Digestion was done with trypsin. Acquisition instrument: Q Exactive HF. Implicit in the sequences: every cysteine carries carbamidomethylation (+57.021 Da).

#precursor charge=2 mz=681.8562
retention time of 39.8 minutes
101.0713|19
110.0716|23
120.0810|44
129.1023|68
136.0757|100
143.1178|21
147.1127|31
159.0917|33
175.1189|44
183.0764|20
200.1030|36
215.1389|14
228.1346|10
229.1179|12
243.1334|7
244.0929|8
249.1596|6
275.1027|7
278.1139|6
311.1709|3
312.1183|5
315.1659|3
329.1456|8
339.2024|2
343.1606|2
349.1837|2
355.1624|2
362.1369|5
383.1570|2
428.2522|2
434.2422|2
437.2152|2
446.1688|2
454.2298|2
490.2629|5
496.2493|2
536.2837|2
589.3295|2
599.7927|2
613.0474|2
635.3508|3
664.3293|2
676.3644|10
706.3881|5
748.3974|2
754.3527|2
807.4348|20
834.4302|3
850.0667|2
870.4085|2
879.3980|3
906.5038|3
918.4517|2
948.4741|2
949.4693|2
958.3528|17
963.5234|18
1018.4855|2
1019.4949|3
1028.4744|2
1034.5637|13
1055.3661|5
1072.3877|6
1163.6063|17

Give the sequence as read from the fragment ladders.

The precursor at m/z 681.8562, charge 2+, has a neutral mass of 1361.698 Da.

The y series is read from the C-terminus and starts from water plus a proton (19.018):
y1 175.1189: +156.1011 = R
y3 437.2152: +262.0963 = a gap (could be D + F, or M + M, in either order)
y4 536.2837: +99.0685 = V
y5 635.3508: +99.0671 = V
y6 706.3881: +71.0373 = A
y7 807.4348: +101.0467 = T
y8 906.5038: +99.0690 = V
y9 963.5234: +57.0196 = G
y10 1034.5637: +71.0403 = A
y11 1163.6063: +129.0426 = E
Going from the last y ion to the whole peptide (MH+): 199.10 = a gap (could be A + Q, in either order)

b-ion series, N-terminus onward, starting at 1.007 (a proton):
b2 200.1030: +199.0957 = a gap (could be A + Q, in either order)
b3 329.1456: +129.0426 = E

Together the steps give {199.0957}EAGVTAVV{262.0963}R, with each open stretch written as its mass.

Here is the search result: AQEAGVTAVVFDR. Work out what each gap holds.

The gap of 199.0957 is AQ, calculated 199.096.
The gap of 262.0963 is FD, calculated 262.095.
The peptide's calculated mass is 1361.694 Da.

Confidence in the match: near certain
Identified fragments:
175.1189 y1
437.2152 y3
536.2837 y4
635.3508 y5
706.3881 y6
807.4348 y7
906.5038 y8
963.5234 y9
1034.5637 y10
1163.6063 y11
200.1030 b2
329.1456 b3
183.0764 b2-NH3
312.1183 b3-NH3
383.1570 b4-NH3
228.1346 internal AGV
101.0713 immonium Q
120.0810 immonium F